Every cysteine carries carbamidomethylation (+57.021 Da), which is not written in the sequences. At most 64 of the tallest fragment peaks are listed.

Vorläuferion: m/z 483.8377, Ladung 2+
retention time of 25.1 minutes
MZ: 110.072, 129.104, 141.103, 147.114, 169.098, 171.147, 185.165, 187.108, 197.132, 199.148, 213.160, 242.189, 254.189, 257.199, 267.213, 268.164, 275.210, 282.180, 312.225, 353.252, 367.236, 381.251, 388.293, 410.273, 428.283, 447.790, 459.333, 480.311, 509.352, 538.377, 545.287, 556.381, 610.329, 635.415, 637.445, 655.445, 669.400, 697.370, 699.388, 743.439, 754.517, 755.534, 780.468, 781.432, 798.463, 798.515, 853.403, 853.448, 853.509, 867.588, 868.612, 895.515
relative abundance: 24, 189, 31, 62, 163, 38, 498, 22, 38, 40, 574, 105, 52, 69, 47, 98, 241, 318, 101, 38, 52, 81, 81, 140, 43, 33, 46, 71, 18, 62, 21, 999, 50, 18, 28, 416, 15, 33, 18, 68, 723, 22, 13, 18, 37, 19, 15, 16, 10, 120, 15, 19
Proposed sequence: VLVVPAIKK
Conf.: very strong, 99%
Also possible: nothing close
PTMs: none | Theoretical neutral mass: 965.6637 Da | Share of listed intensity explained: 82% | Backbone bonds with an ion: 8 of 8 | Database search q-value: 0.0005 | Species: Oryctolagus cuniculus | Order not fixed by the main ion series: none
Explained peaks:
- 129.104: y1-H2O
- 141.103: PA-CO internal
- 147.114: y1
- 169.098: PA internal
- 185.165: a2
- 213.160: b2
- 257.199: y2-H2O
- 268.164: VPA internal
- 275.210: y2
- 282.180: PAI internal
- 312.225: b3
- 367.236: VVPA internal
- 381.251: VPAI internal
- 388.293: y3
- 410.273: PAIK internal
- 459.333: y4
- 556.381: y5
- 655.445: y6
- 754.517: y7
- 867.588: y8

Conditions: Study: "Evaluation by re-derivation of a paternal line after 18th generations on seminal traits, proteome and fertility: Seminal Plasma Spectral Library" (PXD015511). The sample material stems from Oryctolagus cuniculus. For digestion, trypsin was used. Measured on TripleTOF 5600.